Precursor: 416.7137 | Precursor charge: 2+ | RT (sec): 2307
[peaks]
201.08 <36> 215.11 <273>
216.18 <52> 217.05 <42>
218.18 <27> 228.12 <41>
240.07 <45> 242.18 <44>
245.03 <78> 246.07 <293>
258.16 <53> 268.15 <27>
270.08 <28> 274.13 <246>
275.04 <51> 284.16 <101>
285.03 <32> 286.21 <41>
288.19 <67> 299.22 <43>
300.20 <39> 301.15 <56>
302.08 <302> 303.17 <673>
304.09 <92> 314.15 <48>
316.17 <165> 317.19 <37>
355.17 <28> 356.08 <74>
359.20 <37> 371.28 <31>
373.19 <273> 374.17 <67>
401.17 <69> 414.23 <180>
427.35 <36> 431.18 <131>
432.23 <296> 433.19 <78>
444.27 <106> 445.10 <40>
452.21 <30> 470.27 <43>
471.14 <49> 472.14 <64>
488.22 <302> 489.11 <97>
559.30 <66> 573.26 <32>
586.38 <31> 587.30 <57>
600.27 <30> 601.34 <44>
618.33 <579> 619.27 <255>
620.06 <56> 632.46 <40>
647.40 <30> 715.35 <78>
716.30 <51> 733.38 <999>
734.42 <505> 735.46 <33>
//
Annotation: 246.07: y2, 303.17: y3, 432.23: y4, 618.33: y5, 733.38: y6, 215.11: b2, 401.17: b3, 587.30: b5, 228.12: y2-H2O, 286.21: y3-NH3, 414.23: y4-H2O, 600.27: y5-H2O, 715.35: y6-H2O, 373.19: a3, 433.19: y4 13C, 619.27: y5 13C, 734.42: y6 13C
Candidates:
- VDWEGVK: firm, 98%
Error: +0.2 ppm
Bonds covered: 5 of 6
Residues whose order the peaks leave open: V6-K7

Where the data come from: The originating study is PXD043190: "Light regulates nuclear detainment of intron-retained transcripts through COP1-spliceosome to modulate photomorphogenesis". The sample material stems from Arabidopsis thaliana. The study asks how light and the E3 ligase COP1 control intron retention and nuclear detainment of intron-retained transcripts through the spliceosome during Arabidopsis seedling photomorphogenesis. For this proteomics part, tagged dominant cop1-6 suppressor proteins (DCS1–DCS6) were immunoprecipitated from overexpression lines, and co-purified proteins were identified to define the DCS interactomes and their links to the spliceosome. Conditions of this sample: genotype: DCS6 overexpression (YFP tag); treatment: immunoprecipitation bait DCS6 (YFP tag). Digestion: trypsin. Data were collected with HCD fragmentation on Orbitrap Fusion. Fragments were measured at unit resolution, so match them within 0.5 m/z.